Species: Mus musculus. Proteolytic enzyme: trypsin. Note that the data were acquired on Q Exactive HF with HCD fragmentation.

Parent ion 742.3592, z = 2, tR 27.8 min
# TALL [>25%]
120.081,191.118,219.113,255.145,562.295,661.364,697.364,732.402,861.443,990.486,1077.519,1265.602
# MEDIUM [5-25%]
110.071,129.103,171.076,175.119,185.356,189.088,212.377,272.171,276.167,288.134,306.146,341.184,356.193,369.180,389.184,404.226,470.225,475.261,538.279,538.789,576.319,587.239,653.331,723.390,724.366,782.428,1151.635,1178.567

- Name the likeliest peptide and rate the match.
  FASTSEEAVSAQTR (probable)

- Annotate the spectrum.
  175.119: y1; 276.167: y2; 404.226: y3; 475.261: y4; 562.295: y5; 661.364: y6; 732.402: y7; 861.443: y8; 990.486: y9; 1077.519: y10; 1178.567: y11; 1265.602: y12; 219.113: b2; 306.146: b3; 288.134: b3-H2O; 389.184: b4-H2O; 191.118: a2; 171.076: int. ST-H2O; 189.088: int. ST; 120.081: Imm-F

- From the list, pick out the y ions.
  y1, y2, y3, y4, y5, y6, y7, y8, y9, y10, y11 and y12.